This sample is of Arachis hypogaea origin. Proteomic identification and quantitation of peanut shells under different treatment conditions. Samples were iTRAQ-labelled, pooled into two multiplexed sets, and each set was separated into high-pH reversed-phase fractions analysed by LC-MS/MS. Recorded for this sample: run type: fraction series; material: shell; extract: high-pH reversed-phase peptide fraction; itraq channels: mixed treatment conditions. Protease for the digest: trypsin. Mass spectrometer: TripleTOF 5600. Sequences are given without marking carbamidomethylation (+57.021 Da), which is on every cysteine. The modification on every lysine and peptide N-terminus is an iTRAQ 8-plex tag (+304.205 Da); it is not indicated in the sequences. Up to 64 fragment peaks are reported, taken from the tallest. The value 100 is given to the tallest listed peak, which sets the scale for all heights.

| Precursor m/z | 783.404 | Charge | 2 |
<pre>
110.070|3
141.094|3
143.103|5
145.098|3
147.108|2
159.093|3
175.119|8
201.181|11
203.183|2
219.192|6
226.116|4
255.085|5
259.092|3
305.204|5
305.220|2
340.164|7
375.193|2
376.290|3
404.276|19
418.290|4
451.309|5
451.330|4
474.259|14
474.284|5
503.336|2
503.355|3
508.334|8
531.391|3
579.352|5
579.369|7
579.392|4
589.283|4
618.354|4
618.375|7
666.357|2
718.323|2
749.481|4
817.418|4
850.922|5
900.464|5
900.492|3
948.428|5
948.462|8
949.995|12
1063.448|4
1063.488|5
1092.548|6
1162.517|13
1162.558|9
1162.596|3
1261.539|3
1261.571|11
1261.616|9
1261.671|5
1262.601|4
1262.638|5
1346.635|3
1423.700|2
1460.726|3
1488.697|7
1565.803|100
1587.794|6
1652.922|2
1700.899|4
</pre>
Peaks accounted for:
175.119 y1
375.193 y3
474.259 y4
589.283 y5
718.323 y6
817.418 y7
948.462 y8
1063.488 y9
1162.558 y10
404.276 b1
503.355 b2
618.375 b3
1092.548 b7
1262.638 b9
376.290 a1
1565.803 precursor
Peptide: VVDMVEDVAER [secure]
Molecular formula: C59[13C]7H112N17[15N]O23S
Monoisotopic mass: 1564.8074 Da
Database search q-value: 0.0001